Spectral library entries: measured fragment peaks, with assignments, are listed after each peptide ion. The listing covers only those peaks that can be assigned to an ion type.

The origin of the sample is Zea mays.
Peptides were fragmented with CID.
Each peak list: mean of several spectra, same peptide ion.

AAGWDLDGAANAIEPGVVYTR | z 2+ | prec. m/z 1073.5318
439.22/11% [y3];
538.28/11% [y4];
614.29/12% [b6];
694.38/6% [y6];
711.31/6% [b7-H2O];
729.31/16% [b7];
791.43/100% [y7];
839.36/12% [b9-H2O];
920.47/59% [y8];
928.40/19% [b10];
1002.48/15% [y19(2+)];
1033.56/21% [y9];
1042.45/13% [b11];
1064.52/8% [p-H2O(2+)];
1065.00/6% [p-NH3(2+)];
1096.46/12% [b12-NH3];
1113.49/11% [b12];
1218.65/10% [y11];
1226.55/7% [b13];
1227.56/10% [b13 iso1]
Reliability: 0.99

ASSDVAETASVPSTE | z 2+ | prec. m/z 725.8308
249.10/5% [y2];
361.13/5% [b4];
415.18/8% [y4-H2O];
433.19/100% [y4];
531.23/12% [b6];
619.27/10% [y6];
642.26/8% [b7-H2O];
660.28/25% [b7];
661.27/6% [b7 iso1];
672.31/4% [y7-H2O];
690.33/11% [y7];
716.81/7% [p-H2O(2+)];
743.31/13% [b8-H2O];
791.36/14% [y8];
814.35/15% [b9-H2O];
832.36/9% [b9];
833.35/6% [b9 iso1];
901.38/10% [b10-H2O];
902.38/11% [y9-H2O];
919.39/9% [b10];
920.40/10% [y9];
991.45/4% [y10];
1000.45/26% [b11-H2O];
1018.45/11% [b11]
Reliability: 0.99

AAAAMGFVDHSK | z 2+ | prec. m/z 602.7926
214.11/13% [b3];
225.09/4% [int. HS];
247.14/5% [int. FV];
285.15/12% [b4];
286.16/4% [b4 iso1];
340.12/5% [int. DHS];
371.20/9% [y3];
372.20/4% [y3 iso1];
419.19/9% [int. GFVD];
468.21/5% [y4-H2O];
473.22/5% [b6];
486.22/35% [y4];
496.23/18% [y9(2+)];
499.22/4% [int. FVDH];
523.24/4% [y10-NH3(2+)];
531.75/16% [y10(2+)];
567.27/7% [y11(2+)];
568.26/5% [y5-NH3];
585.29/33% [y5];
594.27/6% [p-NH3(2+)];
620.27/6% [b7];
719.36/22% [b8];
732.35/34% [y6];
771.36/14% [y7-H2O];
789.38/100% [y7];
834.37/5% [b9];
902.39/8% [y8-H2O];
920.42/74% [y8];
991.45/44% [y9];
1062.48/28% [y10]
Reliability: 0.99

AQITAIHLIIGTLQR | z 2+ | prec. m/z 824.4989
200.10/14% [b2];
313.18/18% [b3];
396.22/14% [b4-H2O];
414.23/22% [b4];
416.25/8% [y3];
467.25/47% [b5-H2O];
485.26/55% [b5];
525.82/32% [y9(2+)];
570.35/11% [a6];
574.32/52% [y5];
598.35/40% [b6];
617.87/19% [y11(2+)];
668.40/40% [y12(2+)];
687.40/67% [y6];
707.41/12% [a7];
724.94/34% [y13(2+)];
725.44/36% [y13(2+) iso1];
735.40/63% [b7];
800.49/93% [y7];
815.48/26% [p-H2O(2+)];
815.98/29% [p-NH3(2+)];
848.49/50% [b8];
913.57/84% [y8];
961.57/30% [b9];
1050.63/100% [y9];
1074.65/16% [b10];
1163.71/30% [y10];
1234.75/19% [y11];
1335.80/16% [y12]
Reliability: 0.99

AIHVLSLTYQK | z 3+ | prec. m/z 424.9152
258.14/11% [y2-NH3];
275.17/20% [y2];
322.18/42% [b3];
393.25/10% [a4];
421.25/64% [b4];
438.23/20% [y3];
521.27/13% [y4-H2O];
534.34/32% [b5];
539.28/100% [y4];
603.35/56% [b6-H2O];
621.36/60% [b6];
652.36/14% [y5];
716.43/6% [b7-H2O];
721.38/17% [y6-H2O];
739.39/7% [y6];
817.49/10% [b8-H2O]
Reliability: 0.99